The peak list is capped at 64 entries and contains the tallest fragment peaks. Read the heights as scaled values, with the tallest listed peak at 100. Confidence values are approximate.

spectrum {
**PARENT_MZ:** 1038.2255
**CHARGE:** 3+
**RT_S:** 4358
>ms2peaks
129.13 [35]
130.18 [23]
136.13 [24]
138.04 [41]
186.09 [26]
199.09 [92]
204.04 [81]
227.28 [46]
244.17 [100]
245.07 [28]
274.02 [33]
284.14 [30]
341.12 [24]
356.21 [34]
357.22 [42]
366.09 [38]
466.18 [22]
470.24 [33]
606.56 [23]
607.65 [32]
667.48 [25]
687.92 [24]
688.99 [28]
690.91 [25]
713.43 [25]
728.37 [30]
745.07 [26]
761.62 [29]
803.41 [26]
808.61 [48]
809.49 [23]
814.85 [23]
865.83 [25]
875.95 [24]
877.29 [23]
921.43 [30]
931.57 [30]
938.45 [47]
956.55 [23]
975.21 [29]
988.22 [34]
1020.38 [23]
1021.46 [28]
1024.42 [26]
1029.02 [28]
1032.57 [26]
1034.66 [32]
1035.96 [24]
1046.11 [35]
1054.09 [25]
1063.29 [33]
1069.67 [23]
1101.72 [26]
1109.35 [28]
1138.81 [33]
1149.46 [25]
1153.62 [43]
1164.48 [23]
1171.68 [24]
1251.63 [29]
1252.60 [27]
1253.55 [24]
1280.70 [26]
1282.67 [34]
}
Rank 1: LIELDQ[+0.9840]YLDKDHYTLIDQSPVAAILPK
Posterior probability: 0.50
Competing matches: LIELDQYLDKDHYTLIDQSPVAAILPK picked at isotope +1 [0.40]
Either deamidation, or the instrument picked a heavier isotope.
Protein: Ectonucleotide pyrophosphatase/phosphodiesterase family member 5 (ENPP5, Q9UJA9)
Location: 249-275
Taxon: Homo sapiens
Neutral mass: 3111.655 Da
Annotated peaks (best match):
ion	m/z
y2	244.17
y3	357.22
y4	470.24
y8	808.61
y11	1138.81
y15²⁺	814.85
b2	227.28
b3	356.21
b6	713.43
b15²⁺	931.57
b16²⁺	988.22
y1-H2O	129.13
a2	199.09
precursor-H2O³⁺	1032.57
imm. Y	136.13
y8 iso1	809.49

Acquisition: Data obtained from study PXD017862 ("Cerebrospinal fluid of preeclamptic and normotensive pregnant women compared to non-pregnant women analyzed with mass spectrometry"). Sample from Homo sapiens. Sample conditions: material: cerebrospinal fluid. The digestion used trypsin. Instrument: Orbitrap Fusion Lumos, HCD. MS2 resolution: low (0.5 m/z tolerance).